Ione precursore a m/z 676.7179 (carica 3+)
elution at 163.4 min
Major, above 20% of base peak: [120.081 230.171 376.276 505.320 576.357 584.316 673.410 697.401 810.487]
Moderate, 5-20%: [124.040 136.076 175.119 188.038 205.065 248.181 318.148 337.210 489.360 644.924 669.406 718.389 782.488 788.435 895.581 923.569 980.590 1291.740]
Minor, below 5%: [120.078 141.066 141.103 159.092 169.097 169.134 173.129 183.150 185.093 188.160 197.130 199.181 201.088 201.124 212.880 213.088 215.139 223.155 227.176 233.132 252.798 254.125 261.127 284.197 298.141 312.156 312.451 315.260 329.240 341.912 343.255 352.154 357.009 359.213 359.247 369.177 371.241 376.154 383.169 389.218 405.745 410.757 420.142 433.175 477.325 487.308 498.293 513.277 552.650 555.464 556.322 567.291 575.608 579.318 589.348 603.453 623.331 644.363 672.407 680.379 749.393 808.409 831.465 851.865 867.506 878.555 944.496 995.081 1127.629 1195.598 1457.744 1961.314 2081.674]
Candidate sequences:
  NRELAILLGM[Oxidation]LDPAEK[TMT6plex] (confidence 0.99)
Theoretical neutral mass: 2027.1288 Da
Precursor error: +1.5 ppm
Explained intensity: 71%
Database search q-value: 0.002
Taxon: Homo sapiens
Measured neutral mass: 2027.132 Da
Peak identities: 141.103: internal PA-28; 169.097: internal PA; 185.093: internal DP-28; 199.181: internal IL-28; 201.088: internal AE; 205.065: internal GM[Oxidation]; 213.088: internal DP; 227.176: internal IL; 230.171: whole tag; 233.132: internal M[Oxidation]L-28; 254.125: b2-17; 261.127: internal M[Oxidation]L; 284.197: internal LLG; 298.141: internal PAE; 318.148: internal LGM[Oxidation]; 337.210: y4^2; 359.247: y1-17; 376.154: internal M[Oxidation]LD; 376.276: y1; 383.169: b3-17; 405.745: b7^2; 433.175: internal GM[Oxidation]LD; 487.308: y2-18; 505.320: y2; 513.277: b4; 556.322: a5; 567.291: b5-17; 576.357: y3; 584.316: b5; 669.406: a6; 673.410: y4; 680.379: b6-17; 697.401: b6; 718.389: b13-17^2; 782.488: a7; 788.435: y5; 810.487: b7; 923.569: b8; 980.590: b9; 1127.629: b10; 1291.740: b12-64

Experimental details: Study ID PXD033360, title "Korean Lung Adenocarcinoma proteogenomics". Sample organism: Homo sapiens. Digestion of the proteins employed trypsin. Spectra were acquired by HCD fragmentation; the instrument was Q Exactive.